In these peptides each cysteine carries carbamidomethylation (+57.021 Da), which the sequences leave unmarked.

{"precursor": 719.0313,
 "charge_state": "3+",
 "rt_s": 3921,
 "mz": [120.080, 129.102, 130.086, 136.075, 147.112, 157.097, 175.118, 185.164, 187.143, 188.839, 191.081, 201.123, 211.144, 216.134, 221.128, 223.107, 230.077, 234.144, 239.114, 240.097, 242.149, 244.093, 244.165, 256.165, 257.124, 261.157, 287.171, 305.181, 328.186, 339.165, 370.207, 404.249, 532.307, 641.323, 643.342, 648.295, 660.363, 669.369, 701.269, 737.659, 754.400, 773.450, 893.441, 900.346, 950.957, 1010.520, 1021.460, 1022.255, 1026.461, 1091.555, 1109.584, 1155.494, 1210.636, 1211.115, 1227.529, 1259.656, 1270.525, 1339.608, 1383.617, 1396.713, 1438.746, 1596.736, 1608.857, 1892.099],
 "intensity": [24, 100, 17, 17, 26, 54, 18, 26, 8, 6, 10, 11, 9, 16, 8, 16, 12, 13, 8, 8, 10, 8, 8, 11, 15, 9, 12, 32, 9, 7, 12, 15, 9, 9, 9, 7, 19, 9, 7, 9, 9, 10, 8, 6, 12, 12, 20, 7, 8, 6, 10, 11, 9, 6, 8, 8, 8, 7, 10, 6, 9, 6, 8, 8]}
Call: (carb)-LVDNFQHEENLLQQVASK
Reliability: 98%
Elemental formula: C93H147N27O32
Calculated mass: 2154.0705 Da
Matched intensity: 53%
Bonds covered: 11 of 17
Species: Homo sapiens
Order not fixed by the main ion series: D3-E8, N10-L11
Annotation: 129.102 = a1, 157.097 = b1, 305.181 = y3, 147.112 = y1, 120.080 = imm(F), 660.363 = y6, 130.086 = y1-NH3, 216.134 = y2-H2O, 404.249 = y4, 257.124 = int(QQ), 234.144 = y2, 287.171 = y3-H2O, 370.207 = int(LQQ), 230.077 = int(DN), 1155.494 = b9, 256.165 = b2, 242.149 = int(LQ), 773.450 = y7, 643.342 = y6-NH3, 532.307 = y5, 244.093 = int(EN), 1026.461 = b8

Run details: Biological source: Homo sapiens. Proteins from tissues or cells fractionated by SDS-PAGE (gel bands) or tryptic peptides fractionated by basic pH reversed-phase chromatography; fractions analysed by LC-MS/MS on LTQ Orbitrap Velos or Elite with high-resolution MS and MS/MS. Sample details: clinical group: histologically normal; time: fetal; material: testis; extract: basic reversed-phase peptide fractionation; method: basic reversed-phase fractionation, LTQ Orbitrap Elite; fraction: 07. Protease used: trypsin. Which fragmentation method? HCD.